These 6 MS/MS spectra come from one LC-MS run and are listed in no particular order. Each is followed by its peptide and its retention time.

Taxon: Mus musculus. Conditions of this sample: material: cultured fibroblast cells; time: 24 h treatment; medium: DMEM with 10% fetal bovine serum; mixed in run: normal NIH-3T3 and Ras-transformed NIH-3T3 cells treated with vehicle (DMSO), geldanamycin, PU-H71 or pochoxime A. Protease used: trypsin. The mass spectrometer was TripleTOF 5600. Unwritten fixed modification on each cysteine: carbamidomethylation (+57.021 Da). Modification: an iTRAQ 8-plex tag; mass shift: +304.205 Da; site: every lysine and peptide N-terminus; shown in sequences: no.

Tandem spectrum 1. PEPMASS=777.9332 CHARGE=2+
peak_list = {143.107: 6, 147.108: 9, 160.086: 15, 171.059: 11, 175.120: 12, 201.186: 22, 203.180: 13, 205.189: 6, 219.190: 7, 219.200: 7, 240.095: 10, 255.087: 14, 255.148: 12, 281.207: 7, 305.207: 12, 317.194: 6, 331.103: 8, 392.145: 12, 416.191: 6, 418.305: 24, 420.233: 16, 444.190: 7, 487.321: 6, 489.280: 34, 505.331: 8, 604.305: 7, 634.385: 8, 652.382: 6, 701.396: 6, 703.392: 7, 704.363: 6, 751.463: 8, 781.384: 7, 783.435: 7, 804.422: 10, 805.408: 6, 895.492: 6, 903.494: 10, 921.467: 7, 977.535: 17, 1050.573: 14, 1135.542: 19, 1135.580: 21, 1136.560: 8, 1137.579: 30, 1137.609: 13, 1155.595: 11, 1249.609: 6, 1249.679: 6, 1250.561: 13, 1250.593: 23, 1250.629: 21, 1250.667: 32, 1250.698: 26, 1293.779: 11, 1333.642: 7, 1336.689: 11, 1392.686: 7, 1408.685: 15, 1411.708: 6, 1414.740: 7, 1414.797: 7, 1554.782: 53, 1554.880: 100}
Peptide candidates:
#1 LSFVTVDSNLR, 90%
Peaks accounted for: 1554.880 p | 489.280 y4 | 1250.667 b9-17 | 1137.579 y10 | 418.305 b1 | 1050.573 y9 | 175.120 y1 | 903.494 y8 | 804.422 y7 | 634.385 b3-18 | 751.463 b4 | 505.331 b2 | 604.305 y5 | 1249.679 b9-18 | 487.321 b2-18
RT: 38.1 min

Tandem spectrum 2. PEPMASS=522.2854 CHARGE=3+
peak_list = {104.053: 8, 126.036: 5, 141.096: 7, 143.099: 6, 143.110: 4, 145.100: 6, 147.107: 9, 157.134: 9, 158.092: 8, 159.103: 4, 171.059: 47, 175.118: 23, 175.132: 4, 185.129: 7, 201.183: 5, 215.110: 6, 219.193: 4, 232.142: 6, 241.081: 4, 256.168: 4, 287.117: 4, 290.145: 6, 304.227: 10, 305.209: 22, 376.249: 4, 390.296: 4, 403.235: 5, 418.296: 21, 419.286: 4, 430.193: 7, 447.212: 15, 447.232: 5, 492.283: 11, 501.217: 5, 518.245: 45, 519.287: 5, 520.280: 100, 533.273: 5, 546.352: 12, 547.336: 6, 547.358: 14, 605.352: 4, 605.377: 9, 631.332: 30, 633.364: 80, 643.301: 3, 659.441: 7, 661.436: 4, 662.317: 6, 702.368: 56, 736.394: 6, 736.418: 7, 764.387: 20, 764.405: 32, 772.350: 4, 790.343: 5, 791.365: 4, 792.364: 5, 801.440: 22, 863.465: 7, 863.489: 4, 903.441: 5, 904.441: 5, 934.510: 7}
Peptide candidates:
#1 TVTQEALDLDR, 95%
Peaks accounted for: 702.368 y6 | 631.332 y5 | 175.118 y1 | 305.209 whole tag | 158.092 y1-17 | 934.510 b6 | 290.145 y2 | 403.235 y3 | 863.489 b5
RT: 49.2 min

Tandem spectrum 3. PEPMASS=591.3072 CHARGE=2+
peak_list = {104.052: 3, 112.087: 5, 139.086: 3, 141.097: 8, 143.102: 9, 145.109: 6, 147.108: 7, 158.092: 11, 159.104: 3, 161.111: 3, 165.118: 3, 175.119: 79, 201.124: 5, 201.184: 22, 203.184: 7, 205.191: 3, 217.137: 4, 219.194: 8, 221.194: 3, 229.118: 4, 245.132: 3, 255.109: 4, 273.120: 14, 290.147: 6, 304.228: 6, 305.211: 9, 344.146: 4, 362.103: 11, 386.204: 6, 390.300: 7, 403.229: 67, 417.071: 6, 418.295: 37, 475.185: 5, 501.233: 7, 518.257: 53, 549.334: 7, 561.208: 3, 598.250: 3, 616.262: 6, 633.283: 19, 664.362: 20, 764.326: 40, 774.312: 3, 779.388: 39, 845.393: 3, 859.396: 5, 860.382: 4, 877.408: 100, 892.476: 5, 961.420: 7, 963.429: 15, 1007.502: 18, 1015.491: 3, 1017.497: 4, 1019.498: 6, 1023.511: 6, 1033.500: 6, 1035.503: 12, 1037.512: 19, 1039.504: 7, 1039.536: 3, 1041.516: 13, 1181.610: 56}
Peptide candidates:
#1 LMDDLDR, 99%
Peaks accounted for: 175.119 y1 | 403.229 y3 | 1181.610 p | 518.257 y4 | 764.326 y6 | 779.388 b4 | 418.295 b1 | 664.362 b3 | 633.283 y5 | 1007.502 b6 | 273.120 y2-17 | 158.092 y1-17 | 362.103 int(MDD) | 305.211 whole tag | 549.334 b2 | 390.300 a1 | 501.233 y4-17 | 616.262 y5-17 | 290.147 y2 | 386.204 y3-17 | 112.087 R-17 immonium | 892.476 b5 | 475.185 int(MDDL) | 201.124 int(DL-28) | 229.118 int(DL) | 344.146 int(DDL) | 104.052 M immonium
RT: 29.2 min

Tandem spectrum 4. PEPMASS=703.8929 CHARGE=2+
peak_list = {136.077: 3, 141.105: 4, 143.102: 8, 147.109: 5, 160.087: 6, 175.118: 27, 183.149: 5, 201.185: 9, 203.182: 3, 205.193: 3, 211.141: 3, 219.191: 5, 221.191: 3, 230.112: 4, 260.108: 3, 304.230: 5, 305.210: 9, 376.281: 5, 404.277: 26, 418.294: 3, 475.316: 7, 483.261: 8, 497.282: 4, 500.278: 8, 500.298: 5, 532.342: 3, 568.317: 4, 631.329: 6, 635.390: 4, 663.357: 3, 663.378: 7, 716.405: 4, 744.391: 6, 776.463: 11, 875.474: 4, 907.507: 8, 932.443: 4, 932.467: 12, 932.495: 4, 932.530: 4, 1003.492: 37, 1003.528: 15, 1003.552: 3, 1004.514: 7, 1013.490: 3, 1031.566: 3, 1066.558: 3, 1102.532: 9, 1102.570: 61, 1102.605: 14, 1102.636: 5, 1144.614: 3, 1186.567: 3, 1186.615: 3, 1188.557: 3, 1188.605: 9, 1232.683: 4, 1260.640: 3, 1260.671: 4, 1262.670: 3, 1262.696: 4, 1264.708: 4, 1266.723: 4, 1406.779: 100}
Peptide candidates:
#1 VAGMLMPLDR, 99%
Peaks accounted for: 1406.779 p | 1003.492 y9 | 175.118 y1 | 404.277 b1 | 932.467 y8 | 776.463 b5 | 305.210 whole tag | 500.278 y4 | 483.261 y4-17 | 907.507 b6 | 475.316 b2 | 663.378 b4 | 631.329 y5 | 376.281 a1 | 1232.683 b9 | 532.342 b3 | 260.108 int(AGM)
RT: 41.2 min

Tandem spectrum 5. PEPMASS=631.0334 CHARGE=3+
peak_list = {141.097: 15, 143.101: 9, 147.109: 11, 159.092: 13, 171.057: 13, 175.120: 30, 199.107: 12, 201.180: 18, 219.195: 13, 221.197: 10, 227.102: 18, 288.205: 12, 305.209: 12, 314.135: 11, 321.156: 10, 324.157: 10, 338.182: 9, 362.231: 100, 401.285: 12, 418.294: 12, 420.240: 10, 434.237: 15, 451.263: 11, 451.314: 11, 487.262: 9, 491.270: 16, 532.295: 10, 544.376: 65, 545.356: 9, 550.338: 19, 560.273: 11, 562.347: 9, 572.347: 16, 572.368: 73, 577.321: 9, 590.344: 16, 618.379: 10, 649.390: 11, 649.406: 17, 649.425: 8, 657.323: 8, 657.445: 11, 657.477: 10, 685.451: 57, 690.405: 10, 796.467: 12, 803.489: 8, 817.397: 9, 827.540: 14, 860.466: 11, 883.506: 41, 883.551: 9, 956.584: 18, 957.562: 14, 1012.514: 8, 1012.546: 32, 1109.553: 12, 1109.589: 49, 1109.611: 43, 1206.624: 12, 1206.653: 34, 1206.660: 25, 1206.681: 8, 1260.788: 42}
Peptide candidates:
#1 GPILPPESFVVLYR, 99%
Peaks accounted for: 362.231 b1 | 572.368 b3 | 544.376 a3 | 685.451 b4 | 1109.589 y9 | 883.506 y7 | 1206.653 y10 | 1012.546 y8 | 175.120 y1 | 550.338 y4 | 227.102 int(PE) | 649.406 y5 | 434.237 y3-17 | 199.107 int(PE-28) | 796.467 y6 | 314.135 int(PES) | 451.263 y3 | 560.273 int(PESFV) | 321.156 y2-17 | 324.157 int(PPE) | 338.182 y2 | 657.323 int(PPESFV)
RT: 47.1 min

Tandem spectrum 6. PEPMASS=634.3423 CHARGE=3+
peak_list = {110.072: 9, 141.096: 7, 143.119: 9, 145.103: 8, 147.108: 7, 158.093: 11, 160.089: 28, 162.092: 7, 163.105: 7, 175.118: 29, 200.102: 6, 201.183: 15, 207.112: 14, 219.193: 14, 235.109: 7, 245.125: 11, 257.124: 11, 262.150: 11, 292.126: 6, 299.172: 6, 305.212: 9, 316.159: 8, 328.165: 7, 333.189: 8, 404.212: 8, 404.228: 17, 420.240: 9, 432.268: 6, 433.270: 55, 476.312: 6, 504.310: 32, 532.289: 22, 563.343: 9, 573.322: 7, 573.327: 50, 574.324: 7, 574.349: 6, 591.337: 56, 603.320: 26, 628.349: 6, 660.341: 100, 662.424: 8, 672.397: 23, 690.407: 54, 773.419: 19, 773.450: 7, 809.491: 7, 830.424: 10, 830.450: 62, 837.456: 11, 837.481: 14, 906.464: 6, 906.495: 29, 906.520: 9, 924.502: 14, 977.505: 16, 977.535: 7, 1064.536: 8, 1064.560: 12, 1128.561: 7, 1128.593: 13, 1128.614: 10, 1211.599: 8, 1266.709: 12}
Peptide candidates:
#1 QASVFSFGLGAQAASR, 99%
Peaks accounted for: 660.341 y7 | 830.450 y9 | 591.337 b3 | 433.270 b1 | 690.407 b4 | 573.327 b3-18 | 504.310 b2 | 175.118 y1 | 906.495 b6-18 | 603.320 y6 | 672.397 b4-18 | 532.289 y5 | 773.419 y8 | 404.228 y4 | 977.505 y10 | 924.502 b6 | 207.112 int(FS-28) | 837.481 b5 | 1128.593 b8 | 1064.560 y11 | 158.093 y1-17 | 257.124 int(GAQ) | 262.150 y2 | 245.125 y2-17 | 563.343 a3 | 305.212 whole tag | 333.189 y3 | 316.159 y3-17 | 1211.599 y12 | 235.109 int(FS) | 574.324 b3-17 | 628.349 p-18^3 | 200.102 int(AQ) | 476.312 a2 | 292.126 int(SFG) | 299.172 int(GLGA)
RT: 37.6 min